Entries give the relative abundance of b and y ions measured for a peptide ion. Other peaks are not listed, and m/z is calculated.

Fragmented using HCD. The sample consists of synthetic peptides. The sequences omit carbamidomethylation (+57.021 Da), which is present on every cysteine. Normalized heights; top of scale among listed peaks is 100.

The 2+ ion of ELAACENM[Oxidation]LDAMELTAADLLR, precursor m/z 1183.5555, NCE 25
175.12 14 y1
385.21 16 b4
516.31 20 y4
587.35 29 y5
658.39 28 y6
759.44 72 y7
872.52 51 y8
991.46 22 y17(2+)
1001.56 61 y9
1026.97 25 y18(2+)
1048.44 18 b9
1062.49 52 y19(2+)
1132.60 26 y10
1203.64 67 y11
1318.67 100 y12
1431.75 57 y13
1692.83 21 y15

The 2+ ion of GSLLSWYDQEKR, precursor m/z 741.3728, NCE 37
145.06 4 b2
175.12 40 y1
258.14 38 b3
303.21 37 y2
371.23 3 b4
419.71 3 y6(2+)
432.26 7 y3
458.26 3 b5
512.75 4 y7(2+)
556.26 7 y8(2+)
560.32 63 y4
612.80 2 y9(2+)
644.34 1 b6
675.34 33 y5
838.41 62 y6
1024.48 45 y7
1111.52 100 y8
1224.60 21 y9
1337.68 1 y10

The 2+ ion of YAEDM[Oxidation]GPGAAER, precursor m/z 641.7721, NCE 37
175.12 30 y1
235.11 53 b2
300.66 10 y6(2+)
304.16 10 y2
329.17 2 y7(2+)
364.15 5 b3
375.20 23 y3
402.69 3 y8(2+)
446.24 11 y4
460.20 1 y9(2+)
479.18 6 b4
503.26 18 y5
600.31 65 y6
626.21 1 b5
657.33 100 y7
804.37 16 y8
919.39 14 y9
1048.44 9 y10
1119.47 4 y11

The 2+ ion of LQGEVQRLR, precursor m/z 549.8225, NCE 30
175.12 100 y1
242.15 70 b2
288.20 27 y2
299.17 7 b3
336.22 30 y5(2+)
429.25 26 y7(2+)
493.28 54 y8(2+)
671.43 11 y5
811.44 10 b7
857.50 64 y7
924.53 34 b8

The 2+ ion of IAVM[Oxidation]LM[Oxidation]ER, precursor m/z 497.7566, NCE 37
175.12 100 y1
185.13 98 b2
284.20 12 b3
304.16 14 y2
356.16 13 y5(2+)
405.70 8 y6(2+)
431.23 4 b4
441.21 7 y7(2+)
451.20 25 y3
564.28 62 y4
711.32 51 y5
810.38 14 y6
820.39 5 b7
881.42 14 y7

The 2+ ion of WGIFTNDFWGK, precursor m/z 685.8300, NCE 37
147.11 10 y1
204.13 38 y2
244.11 100 b2
357.19 11 b3
390.21 51 y3
537.28 26 y4
652.31 11 y5
766.35 16 y6
867.40 23 y7
981.45 2 b8
1014.47 22 y8
1127.55 3 y9
1167.53 1 b9
1184.57 9 y10

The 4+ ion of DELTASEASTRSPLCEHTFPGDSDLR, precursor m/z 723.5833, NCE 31
175.12 8 y1
245.08 100 b2
288.20 68 y2
358.16 17 b3
380.19 4 y7(2+)
459.21 8 b4
490.26 10 y4
572.77 5 y10(2+)
662.31 3 y6
663.31 3 y17(3+)
692.33 3 y18(3+)
716.00 6 y19(3+)
759.02 4 y20(3+)
759.36 45 y7
788.03 36 y21(3+)
801.36 4 b22(3+)
811.71 46 y22(3+)
845.39 74 y23(3+)
883.09 31 y24(3+)
906.43 23 y8
994.47 3 y17(2+)
1007.48 14 y9
1037.98 5 y18(2+)
1144.54 3 y10
1181.54 14 y21(2+)

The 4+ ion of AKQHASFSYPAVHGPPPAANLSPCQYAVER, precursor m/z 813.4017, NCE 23
175.12 6 y1
304.16 3 y2
403.23 4 y3
463.21 4 y7(2+)
474.27 4 y4
510.75 9 b9(2+)
511.74 100 y8(2+)
536.29 4 b5
555.26 21 y9(2+)
637.33 10 y5
638.99 5 b19(3+)
644.33 4 b12(2+)
677.01 21 b20(3+)
712.86 5 b13(2+)
714.70 25 b21(3+)
741.37 8 b14(2+)
743.71 24 b22(3+)
744.37 27 y21(3+)
765.39 9 y6
838.42 5 b16(2+)
922.47 18 b18(2+)
925.42 11 y7
957.98 29 b19(2+)
1015.01 66 b20(2+)
1020.49 8 b9
1022.47 94 y8
1071.55 11 b21(2+)
1109.50 24 y9
1115.06 19 b22(2+)
1116.05 29 y21(2+)

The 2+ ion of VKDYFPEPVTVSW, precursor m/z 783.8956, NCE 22
205.10 36 y1
228.17 4 b2
292.13 100 y2
343.20 2 b3
391.20 8 y3
488.74 1 b8(2+)
492.25 10 y4
506.26 9 b4
538.28 1 b9(2+)
588.80 7 b10(2+)
591.31 1 y5
638.33 7 b11(2+)
653.33 42 b5
681.85 19 b12(2+)
688.37 24 y6
734.36 1 y12(2+)
750.38 3 b6
817.41 2 y7
879.42 22 b7
914.46 30 y8
976.48 1 b8
1061.53 7 y9
1075.55 19 b9
1176.59 13 b10
1224.59 1 y10
1275.66 39 b11
1339.62 1 y11
1362.69 16 b12

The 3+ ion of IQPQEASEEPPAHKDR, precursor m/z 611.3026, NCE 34
175.12 22 y1
242.15 30 b2
410.72 75 y7(2+)
555.30 17 y4
583.28 12 y10(2+)
618.80 20 y11(2+)
683.32 17 y12(2+)
723.39 25 y6
747.35 20 y13(2+)
795.88 68 y14(2+)
820.44 100 y7
949.48 33 y8
1165.56 25 y10
1236.60 18 y11
1365.64 27 y12

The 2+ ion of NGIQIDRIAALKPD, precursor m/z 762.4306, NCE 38
134.04 2 y1
172.07 15 b2
231.10 100 y2
285.16 11 b3
359.19 8 y3
399.22 2 b7(2+)
413.21 3 b4
695.91 2 b13(2+)
797.43 7 b7
981.55 6 b9
1052.58 21 b10
1165.67 19 b11
1239.71 3 y11
1293.76 29 b12

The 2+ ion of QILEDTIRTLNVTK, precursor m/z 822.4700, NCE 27
147.11 58 y1
242.15 55 b2
248.16 90 y2
347.23 19 y3
355.23 20 b3
461.27 33 y4
523.32 16 y9(2+)
645.36 13 y11(2+)
649.36 38 b11(2+)
675.40 16 y6
698.89 19 b12(2+)
701.90 41 y12(2+)
749.42 23 b13(2+)
758.44 13 y13(2+)
831.50 26 y7
944.59 16 y8
1045.64 36 y9
1160.66 34 y10
1183.67 28 b10
1289.71 39 y11
1297.71 26 b11
1396.78 56 b12
1402.79 100 y12
1497.83 24 b13
1515.87 14 y13